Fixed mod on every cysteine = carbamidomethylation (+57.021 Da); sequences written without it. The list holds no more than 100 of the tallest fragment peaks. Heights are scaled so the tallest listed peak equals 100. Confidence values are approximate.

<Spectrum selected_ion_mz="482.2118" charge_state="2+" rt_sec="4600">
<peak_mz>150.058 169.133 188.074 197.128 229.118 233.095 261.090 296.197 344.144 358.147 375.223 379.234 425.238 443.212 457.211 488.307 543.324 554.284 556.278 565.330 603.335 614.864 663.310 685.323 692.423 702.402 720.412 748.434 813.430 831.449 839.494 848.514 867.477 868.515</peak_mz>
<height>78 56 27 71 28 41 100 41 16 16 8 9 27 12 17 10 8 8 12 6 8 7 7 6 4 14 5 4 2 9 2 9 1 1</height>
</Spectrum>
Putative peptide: MEPVVEEM
ID confidence: secure, 99%
PTMs: none; Theoretical neutral mass: 962.4089 Da; Precursor mass error: +0.1 ppm; Share of listed intensity explained: 73%; Bond coverage: 5 of 7; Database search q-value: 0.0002; Species: Salmo salar; Precursor neutral mass: 962.409 Da; Termini: one end was not made by the enzyme; Order not shown by the fragments: M1-E2, P3-V4
What each peak is: b2 261.090, y1 150.058, int. PV 197.128, int. PV-CO 169.133, a2 233.095, int. PVV 296.197, int. VE 229.118, int. EPVV 425.238, b4 457.211, b5 556.278, int. PVVEE 554.284, b6 685.323

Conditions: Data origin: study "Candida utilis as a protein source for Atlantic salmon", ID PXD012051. The biological material was derived from Salmo salar. Recorded for this sample: material: blood plasma. Digestion of the proteins employed trypsin. The data come from Q Exactive.